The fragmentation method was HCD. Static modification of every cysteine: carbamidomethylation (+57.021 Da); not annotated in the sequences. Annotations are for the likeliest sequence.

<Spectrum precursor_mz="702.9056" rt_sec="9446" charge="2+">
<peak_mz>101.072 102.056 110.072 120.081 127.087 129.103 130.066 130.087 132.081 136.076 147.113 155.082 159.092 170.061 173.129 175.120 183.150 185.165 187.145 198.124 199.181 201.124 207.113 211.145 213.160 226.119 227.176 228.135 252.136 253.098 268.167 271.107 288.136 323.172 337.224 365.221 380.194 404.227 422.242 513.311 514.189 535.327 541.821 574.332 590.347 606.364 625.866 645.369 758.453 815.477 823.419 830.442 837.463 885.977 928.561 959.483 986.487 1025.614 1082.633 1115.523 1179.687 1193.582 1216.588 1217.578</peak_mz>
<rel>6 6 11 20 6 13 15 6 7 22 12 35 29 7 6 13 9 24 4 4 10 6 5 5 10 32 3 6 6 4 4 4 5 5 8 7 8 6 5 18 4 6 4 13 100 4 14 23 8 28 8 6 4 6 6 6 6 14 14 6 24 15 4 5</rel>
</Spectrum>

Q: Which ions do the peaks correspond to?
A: 175.12 = y1 | 404.23 = y4 | 574.33 = y6 | 645.37 = y7 | 758.45 = y8 | 815.48 = y9 | 928.56 = y10 | 1025.61 = y11 | 513.31 = y11++ | 1082.63 = y12 | 541.82 = y12++ | 1179.69 = y13 | 590.35 = y13++ | 625.87 = y14++ | 155.08 = b2 | 226.12 = b3 | 323.17 = b4 | 380.19 = b5 | 127.09 = a2 | 198.12 = a3 | 183.15 = internal PL-CO | 211.15 = internal PL | 252.14 = internal PGP | 268.17 = internal GPL | 365.22 = internal PGPL | 422.24 = internal PGPLG | 535.33 = internal PGPLGI

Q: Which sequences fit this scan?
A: {"PGAPGPLGIAGITGAR": "99%"}